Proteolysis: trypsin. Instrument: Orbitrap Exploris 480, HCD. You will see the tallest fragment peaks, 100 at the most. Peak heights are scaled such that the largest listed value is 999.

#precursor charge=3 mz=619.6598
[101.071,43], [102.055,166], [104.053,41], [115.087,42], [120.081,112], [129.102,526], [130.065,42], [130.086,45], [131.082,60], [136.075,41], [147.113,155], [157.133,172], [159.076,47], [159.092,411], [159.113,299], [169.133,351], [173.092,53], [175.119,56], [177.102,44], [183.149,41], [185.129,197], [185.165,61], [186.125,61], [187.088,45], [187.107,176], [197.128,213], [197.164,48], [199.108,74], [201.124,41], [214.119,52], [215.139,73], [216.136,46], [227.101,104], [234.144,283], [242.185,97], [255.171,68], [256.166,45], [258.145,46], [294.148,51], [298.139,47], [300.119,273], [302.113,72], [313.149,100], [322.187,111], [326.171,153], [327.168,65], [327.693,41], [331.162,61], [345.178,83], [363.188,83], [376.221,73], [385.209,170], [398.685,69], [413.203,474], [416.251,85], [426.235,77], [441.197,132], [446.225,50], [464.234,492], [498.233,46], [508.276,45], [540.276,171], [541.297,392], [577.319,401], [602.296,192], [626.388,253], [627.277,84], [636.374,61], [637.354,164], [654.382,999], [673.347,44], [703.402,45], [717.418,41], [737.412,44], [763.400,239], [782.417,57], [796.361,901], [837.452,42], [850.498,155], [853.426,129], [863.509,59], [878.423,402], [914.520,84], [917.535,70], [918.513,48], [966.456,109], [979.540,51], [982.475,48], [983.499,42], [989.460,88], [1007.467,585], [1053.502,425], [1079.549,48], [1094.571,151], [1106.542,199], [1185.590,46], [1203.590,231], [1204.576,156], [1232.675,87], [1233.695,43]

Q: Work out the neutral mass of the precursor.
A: Neutral mass: 1855.958 Da; formula: (m/z − 1.00728) × 3.

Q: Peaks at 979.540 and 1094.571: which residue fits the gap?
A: Peak-to-peak difference 115.031; matches aspartate (D), residue mass 115.027.

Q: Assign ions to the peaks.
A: 102.055 = Imm-E, 129.102 = y(1)-H2O+, 130.086 = y(1)-NH3+, 147.113 = y(1)+, 159.092 = Imm-W, 169.133 = int. PV-CO, 173.092 = y(3)-H2O++, 197.128 = int. PV, 215.139 = int. IT, 216.136 = y(2)-H2O+, 234.144 = y(2)+, 242.185 = b(2)+, 300.119 = int. PSD, 302.113 = int. DW, 326.171 = int. DIP, 327.693 = b(6)++, 345.178 = y(3)-H2O+, 363.188 = y(3)+, 376.221 = b(7)++, 413.203 = int. IPSD, 441.197 = int. PVED, 446.225 = y(4)-H2O+, 464.234 = y(4)+, 541.297 = b(5)+, 577.319 = y(5)+, 602.296 = y(10)++, 626.388 = a(6)+, 627.277 = int. PVEDW, 636.374 = b(6)-H2O+, 637.354 = b(6)-NH3+, 654.382 = b(6)+, 763.400 = y(6)+, 850.498 = b(8)+, 878.423 = y(7)+, 979.540 = b(9)+, 989.460 = y(8)-H2O+, 1007.467 = y(8)+, 1094.571 = b(10)+, 1106.542 = y(9)+, 1203.590 = y(10)+

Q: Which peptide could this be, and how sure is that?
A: KIPSDIPVEDWITESK (prob. 99%)

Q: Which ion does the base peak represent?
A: The m/z 654.382 peak is b(6)+, meaning the first 6 residues (KIPSDI), charge 1+.

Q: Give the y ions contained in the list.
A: y1, y2, y3, y4, y5, y6, y7, y8, y9 and y10.

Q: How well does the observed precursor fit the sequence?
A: Against the calculated m/z of 619.6595, the error is +0.4 ppm.

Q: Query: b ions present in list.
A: b2, b5, b6, b7, b8, b9 and b10.